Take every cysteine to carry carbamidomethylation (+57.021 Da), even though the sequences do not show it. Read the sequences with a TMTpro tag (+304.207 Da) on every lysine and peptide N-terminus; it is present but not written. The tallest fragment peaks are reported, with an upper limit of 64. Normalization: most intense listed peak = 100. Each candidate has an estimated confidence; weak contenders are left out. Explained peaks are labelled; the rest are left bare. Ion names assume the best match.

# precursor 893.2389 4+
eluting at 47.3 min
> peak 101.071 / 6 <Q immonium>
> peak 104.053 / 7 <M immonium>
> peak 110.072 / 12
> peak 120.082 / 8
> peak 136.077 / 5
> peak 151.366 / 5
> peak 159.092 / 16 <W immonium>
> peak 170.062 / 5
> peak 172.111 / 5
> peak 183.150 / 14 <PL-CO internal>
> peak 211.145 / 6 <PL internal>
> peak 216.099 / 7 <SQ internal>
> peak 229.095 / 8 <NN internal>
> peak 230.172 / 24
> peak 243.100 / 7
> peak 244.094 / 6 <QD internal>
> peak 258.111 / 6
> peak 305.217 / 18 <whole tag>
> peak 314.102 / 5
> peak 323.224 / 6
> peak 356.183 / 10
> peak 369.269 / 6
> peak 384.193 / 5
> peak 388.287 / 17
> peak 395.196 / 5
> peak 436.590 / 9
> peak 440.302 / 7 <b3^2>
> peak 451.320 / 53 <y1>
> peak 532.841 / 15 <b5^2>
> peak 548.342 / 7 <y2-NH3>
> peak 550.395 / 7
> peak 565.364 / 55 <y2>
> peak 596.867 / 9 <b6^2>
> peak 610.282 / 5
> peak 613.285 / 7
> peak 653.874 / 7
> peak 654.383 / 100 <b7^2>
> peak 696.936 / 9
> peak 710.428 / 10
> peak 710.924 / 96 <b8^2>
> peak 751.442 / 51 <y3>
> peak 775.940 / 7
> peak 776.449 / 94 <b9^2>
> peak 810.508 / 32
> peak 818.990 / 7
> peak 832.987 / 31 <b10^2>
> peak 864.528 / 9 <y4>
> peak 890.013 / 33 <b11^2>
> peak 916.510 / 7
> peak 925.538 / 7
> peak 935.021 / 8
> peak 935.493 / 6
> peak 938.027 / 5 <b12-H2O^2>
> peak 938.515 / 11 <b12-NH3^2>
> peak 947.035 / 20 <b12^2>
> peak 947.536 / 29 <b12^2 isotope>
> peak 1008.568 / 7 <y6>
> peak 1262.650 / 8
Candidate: KAAGQQDLMINNPLSQDEGSLWNK (99%)
Monoisotopic mass: 3568.9130 Da; Precursor error: +3.8 ppm; Intensity explained: 73%; Bond coverage: 14 of 23; Order not fixed by the main ion series: K1-A3, G4-Q5, P13-E18, G19-S20

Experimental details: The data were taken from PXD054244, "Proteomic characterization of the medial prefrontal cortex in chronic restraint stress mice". Sampled organism(s): Mus musculus. Digestion was done with trypsin. MS/MS acquired on Orbitrap Fusion Lumos.